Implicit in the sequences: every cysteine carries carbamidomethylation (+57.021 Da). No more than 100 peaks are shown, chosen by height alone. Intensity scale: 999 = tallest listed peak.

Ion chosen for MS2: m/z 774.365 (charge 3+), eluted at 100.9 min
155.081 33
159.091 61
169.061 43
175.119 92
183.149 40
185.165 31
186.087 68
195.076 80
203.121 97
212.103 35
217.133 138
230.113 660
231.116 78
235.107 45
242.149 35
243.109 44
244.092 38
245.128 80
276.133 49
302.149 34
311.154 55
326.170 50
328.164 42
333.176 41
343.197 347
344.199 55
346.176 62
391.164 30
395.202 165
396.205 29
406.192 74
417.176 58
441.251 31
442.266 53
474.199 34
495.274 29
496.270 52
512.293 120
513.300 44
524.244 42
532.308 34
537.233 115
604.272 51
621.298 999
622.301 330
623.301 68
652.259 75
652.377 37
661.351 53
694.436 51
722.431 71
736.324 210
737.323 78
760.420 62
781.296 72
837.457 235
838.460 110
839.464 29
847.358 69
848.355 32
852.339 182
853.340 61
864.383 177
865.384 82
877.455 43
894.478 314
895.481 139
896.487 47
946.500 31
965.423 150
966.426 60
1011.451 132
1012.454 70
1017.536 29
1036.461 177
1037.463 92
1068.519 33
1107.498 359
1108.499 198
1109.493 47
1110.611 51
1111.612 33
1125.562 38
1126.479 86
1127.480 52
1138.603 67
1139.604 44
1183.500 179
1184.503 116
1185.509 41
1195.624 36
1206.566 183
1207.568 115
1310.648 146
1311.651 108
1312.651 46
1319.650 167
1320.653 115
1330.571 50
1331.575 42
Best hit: ANGLRPIDGPFGDFQDPEGYR [very likely]
Modified residues: none
Calculated monoisotopic mass: 2320.0873 Da
Explained intensity: 56%
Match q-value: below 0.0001
Protein's organism: Ruegeria pomeroyi
Annotated peaks:
175.12  y1
395.20  y3
524.24  y4
621.30  y5
311.15  y5(2+)
736.32  y6
864.38  y7
1011.45  y8
1126.48  y9
1183.50  y10
1330.57  y11
1068.52  y19(2+)
186.09  b2
243.11  b3
512.29  b5
722.43  b7
837.46  b8
894.48  b9
496.27  b10(2+)
1138.60  b11
1195.62  b12
1310.65  b13
604.27  y5-NH3
302.15  y5-H2O(2+)
847.36  y7-NH3
169.06  b2-NH3
877.46  b9-NH3
694.44  a7
1110.61  a11
155.08  internal GP
217.13  internal PF-CO
244.09  internal QD
245.13  internal PF
276.13  internal FQ
326.17  internal PID
417.18  internal DGPF
396.21  y3 iso1
622.30  y5 iso1
623.30  y5 iso2
737.32  y6 iso1
838.46  b8 iso1
839.46  b8 iso2
848.36  y7-NH3 iso1
865.38  y7 iso1
895.48  b9 iso1
896.49  b9 iso2
1012.45  y8 iso1
1111.61  a11 iso1
1127.48  y9 iso1
1139.60  b11 iso1
1184.50  y10 iso1
1185.51  y10 iso2
1311.65  b13 iso1
1312.65  b13 iso2
1331.58  y11 iso1
Probably co-isolated: TQLVAALAEDMGSDK [z=2] - b2 230.11, b3 343.20, y4 406.19, b4 442.27, b5 513.30, y5 537.23, y6 652.26, y8 852.34, y9 965.42, y10 1036.46, y11 1107.50, y12 1206.57, y13 1319.65

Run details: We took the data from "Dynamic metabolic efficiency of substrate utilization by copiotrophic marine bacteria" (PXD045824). Species in the dataset: Alteromonas macleodii and Ruegeria pomeroyi DSS-3. Recorded for this sample: strain: DSS-3; material: cells; medium: glucose + acetate. Digest: trypsin. Which instrument? Orbitrap Fusion.